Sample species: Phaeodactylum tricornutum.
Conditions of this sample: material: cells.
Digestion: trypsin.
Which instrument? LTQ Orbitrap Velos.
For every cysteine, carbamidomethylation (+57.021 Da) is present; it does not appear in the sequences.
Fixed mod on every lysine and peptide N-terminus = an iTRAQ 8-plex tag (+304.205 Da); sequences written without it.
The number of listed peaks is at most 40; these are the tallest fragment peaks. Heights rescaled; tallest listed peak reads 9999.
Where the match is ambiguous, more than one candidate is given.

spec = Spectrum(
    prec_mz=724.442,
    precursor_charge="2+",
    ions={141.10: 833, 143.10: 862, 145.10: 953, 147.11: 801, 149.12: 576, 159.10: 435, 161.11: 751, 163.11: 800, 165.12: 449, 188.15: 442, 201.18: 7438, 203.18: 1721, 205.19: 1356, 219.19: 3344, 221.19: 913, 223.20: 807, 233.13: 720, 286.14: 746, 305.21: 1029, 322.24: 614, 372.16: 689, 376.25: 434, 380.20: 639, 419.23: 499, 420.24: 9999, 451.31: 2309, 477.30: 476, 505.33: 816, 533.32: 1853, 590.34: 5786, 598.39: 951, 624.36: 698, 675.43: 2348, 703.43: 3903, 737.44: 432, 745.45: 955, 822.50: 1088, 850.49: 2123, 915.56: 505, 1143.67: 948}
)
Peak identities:
y1	451.31
y2	598.39
y3	745.45
y5	915.56
b1	420.24
b2	533.32
b3	590.34
b4	703.43
b5	850.49
a2	505.33
a4	675.43
a5	822.50
whole tag	305.21
Ranking:
* DLGLFFK - 99%
Calculated mass: 1446.8696 Da
Intensity explained: 53%
Protein match: Uncharacterized protein (PHATRDRAFT_46187, B7G0C7)
Residues: 235-241
Taxon: Phaeodactylum tricornutum